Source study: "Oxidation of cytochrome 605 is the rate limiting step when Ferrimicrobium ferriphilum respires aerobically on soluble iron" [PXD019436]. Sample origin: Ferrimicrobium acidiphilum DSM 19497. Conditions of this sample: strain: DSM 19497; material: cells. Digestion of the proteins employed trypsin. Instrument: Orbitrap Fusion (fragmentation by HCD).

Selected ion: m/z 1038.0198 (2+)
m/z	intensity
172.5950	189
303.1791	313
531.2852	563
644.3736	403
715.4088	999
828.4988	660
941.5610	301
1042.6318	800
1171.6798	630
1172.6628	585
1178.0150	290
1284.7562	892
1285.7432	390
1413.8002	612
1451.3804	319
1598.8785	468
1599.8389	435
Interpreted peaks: 303.1791 y2, 531.2852 y4, 644.3736 y5, 715.4088 y6, 828.4988 y7, 1042.6318 y9, 1171.6798 y10, 1284.7562 y11, 1413.8002 y12, 1598.8785 y15
Call: MDTEGGAELETLIALLDQR, probability 99%
Monoisotopic mass: 2074.0252 Da | Mass error: -0.1 ppm | Intensity explained: 72% | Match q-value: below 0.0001 | Taxon: Ferrimicrobium acidiphilum